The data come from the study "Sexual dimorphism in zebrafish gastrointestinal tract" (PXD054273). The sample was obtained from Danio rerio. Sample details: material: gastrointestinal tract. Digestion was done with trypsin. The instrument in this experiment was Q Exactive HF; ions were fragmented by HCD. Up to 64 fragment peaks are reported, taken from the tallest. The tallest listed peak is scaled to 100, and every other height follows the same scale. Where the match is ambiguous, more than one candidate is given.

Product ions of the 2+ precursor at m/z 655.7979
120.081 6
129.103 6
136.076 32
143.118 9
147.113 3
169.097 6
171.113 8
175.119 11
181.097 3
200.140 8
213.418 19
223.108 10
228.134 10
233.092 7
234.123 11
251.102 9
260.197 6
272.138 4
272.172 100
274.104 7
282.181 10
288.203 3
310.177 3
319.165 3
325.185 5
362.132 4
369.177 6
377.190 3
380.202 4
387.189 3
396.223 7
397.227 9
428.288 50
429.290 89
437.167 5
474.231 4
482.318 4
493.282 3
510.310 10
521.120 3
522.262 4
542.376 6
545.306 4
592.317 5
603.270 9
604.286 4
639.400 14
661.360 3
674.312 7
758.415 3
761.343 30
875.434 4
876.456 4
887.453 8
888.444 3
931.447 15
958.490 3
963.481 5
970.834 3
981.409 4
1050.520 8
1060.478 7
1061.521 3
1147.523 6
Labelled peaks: {"y1 +R": 175.119, "y2 +P": 272.172, "y4 +SD": 474.231, "y5 +E": 603.270, "y6 +A": 674.312, "y7 +S": 761.343, "y9 +GL": 931.447, "y11 +SE": 1147.523, "b2 +YS": 251.102, "b4 +EG": 437.167, "b2-H2O": 233.092, "b3-H2O": 362.132, "a2": 223.108, "internal-SEG": 274.104, "internal-SEGL": 387.189, "imm Y": 136.076}
Candidate: YSEGLSAESDPR
Confidence: confident
Calculated mass: 1309.5786 Da; Matched intensity: 39%; Backbone bonds with an ion: 10 of 11; Protein: Glutathione hydrolase (ggt1b, F8W5P0); Species: Danio rerio; Order not shown by the fragments: S9-D10